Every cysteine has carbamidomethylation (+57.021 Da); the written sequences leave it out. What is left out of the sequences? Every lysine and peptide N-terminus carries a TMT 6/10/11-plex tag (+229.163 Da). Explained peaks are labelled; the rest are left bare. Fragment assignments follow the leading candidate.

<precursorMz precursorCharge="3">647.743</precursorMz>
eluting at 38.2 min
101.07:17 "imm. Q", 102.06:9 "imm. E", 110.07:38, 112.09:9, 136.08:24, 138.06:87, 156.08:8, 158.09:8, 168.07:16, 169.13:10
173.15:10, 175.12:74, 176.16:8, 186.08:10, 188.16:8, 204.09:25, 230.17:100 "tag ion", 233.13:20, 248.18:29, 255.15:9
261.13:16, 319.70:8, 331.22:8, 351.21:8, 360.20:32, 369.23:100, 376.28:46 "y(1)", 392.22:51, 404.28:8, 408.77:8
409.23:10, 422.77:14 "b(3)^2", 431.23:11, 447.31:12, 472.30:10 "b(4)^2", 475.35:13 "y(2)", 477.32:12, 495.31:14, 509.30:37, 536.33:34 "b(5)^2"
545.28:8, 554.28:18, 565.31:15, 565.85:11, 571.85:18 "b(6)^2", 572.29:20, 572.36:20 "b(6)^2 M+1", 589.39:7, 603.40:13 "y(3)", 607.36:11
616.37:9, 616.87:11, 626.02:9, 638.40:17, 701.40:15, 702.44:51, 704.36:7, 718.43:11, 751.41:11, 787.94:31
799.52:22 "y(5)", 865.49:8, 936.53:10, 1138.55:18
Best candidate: KQEVQAPVQVK
Match confidence: probable
Modified residues: only the fixed ones; Elemental formula: C79[13C]12H156N19[15N]3O23; Backbone bonds with an ion: 7 of 10; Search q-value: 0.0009; From protein: Metadherin a (mtdha, I3J397); Protein positions: 45-55; Neutral mass: 1940.207 Da

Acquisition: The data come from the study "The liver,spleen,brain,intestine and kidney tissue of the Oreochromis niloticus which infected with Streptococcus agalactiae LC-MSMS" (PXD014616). organism=Oreochromis niloticus niloticus. Protein digestion was performed with trypsin. Mass spectrometer Q Exactive, fragmentation HCD.